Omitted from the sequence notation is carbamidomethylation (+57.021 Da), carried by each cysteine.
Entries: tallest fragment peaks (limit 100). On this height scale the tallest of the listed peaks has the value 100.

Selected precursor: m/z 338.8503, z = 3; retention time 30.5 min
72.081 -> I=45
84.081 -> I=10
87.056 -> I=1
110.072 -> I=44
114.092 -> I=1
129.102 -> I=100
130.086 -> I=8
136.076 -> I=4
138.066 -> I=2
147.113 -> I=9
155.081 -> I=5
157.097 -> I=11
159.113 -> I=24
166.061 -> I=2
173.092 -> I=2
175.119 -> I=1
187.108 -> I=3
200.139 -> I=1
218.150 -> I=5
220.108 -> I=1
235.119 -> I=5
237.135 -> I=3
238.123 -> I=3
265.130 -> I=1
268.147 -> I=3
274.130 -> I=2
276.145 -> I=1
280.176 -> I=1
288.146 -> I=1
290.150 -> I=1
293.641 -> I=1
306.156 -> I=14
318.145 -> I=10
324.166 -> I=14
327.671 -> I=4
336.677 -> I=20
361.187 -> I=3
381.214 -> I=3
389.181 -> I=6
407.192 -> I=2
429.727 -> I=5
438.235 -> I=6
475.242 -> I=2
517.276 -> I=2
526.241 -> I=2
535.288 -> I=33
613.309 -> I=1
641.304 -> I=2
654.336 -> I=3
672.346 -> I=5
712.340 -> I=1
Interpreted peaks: y1 147.113, y2 218.150, y3 381.214, y4 438.235, y5 535.288, y5^2 268.147, y6 672.346, y6^2 336.677, y8^2 429.727, b2 157.097, y1-NH3 130.086, y2-H2O 200.139, a2 129.102, internal PG 155.081, internal VS-CO 159.113, internal VS 187.108, internal HP 235.119, internal VH 237.135, internal SVH-H2O 306.156, internal PGY 318.145, internal SVH 324.166, internal PGYA 389.181, immonium V 72.081, immonium K-NH3 84.081, immonium H 110.072, immonium Y 136.076
Leading candidate: GVSVHPGYAK, confident, 99%
Mods: none | Formula: C46H71N13O13 | Calculated monoisotopic mass: 1013.5294 Da | Mass error: -0.4 ppm | Intensity explained: 89% | From protein: Peptidase T (pepT, D8DUS1) | Residues: 218-227

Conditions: The biological source of the sample is Segatella baroniae B14. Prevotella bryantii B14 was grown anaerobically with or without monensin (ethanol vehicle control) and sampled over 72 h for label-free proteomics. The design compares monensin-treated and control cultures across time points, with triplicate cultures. Recorded for this sample: strain: B14; material: cells; medium: M2-B. Proteins were digested with trypsin. Peptides were fragmented with HCD and the spectra were recorded on Q Exactive HF.